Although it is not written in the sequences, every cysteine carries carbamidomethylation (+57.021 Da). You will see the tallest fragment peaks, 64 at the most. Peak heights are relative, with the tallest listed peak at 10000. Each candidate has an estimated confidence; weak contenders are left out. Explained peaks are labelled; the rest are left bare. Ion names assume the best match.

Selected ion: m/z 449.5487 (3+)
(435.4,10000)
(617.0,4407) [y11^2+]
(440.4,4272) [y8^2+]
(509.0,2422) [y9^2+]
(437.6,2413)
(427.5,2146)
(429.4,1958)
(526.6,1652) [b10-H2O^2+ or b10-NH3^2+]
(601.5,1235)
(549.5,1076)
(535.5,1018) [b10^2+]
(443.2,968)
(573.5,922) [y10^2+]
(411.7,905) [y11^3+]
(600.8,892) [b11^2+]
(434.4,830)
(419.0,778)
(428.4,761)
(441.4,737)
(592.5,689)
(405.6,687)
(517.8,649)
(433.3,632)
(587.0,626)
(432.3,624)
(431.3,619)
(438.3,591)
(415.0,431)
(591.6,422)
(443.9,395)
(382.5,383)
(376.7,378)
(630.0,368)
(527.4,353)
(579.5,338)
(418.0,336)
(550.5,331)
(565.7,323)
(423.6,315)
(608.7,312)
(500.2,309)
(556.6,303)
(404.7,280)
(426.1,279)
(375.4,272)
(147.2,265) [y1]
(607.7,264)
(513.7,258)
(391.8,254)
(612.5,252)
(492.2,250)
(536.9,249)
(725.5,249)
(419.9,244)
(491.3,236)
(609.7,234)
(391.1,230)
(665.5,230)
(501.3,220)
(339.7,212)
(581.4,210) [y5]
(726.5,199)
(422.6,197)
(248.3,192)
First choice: [+43.0058]-ASEHAARMTAMK (confidence 85%)
PTMs: carbamylation on the N-terminus
Molecular formula: C53H91N19O18S2
Monoisotopic mass: 1345.6231 Da
Mass error: +0.9 ppm
Explained intensity: 31%
Cleavages seen: 7 of 11
Species: Bacillus subtilis
Neutral mass: 1345.624 Da
Residues the ladder does not order: A5-R7, M8-A10

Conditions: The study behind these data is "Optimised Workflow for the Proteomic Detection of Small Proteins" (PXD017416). Species sampled: Bacillus subtilis subsp. subtilis str. 168. Sample conditions: strain: 168 trp+; material: cells; extract: Lys-C digest; method: LTQ Orbitrap Elite, CID. The peptide ions were fragmented by CID. Expect fragment mass errors of up to 0.5 m/z.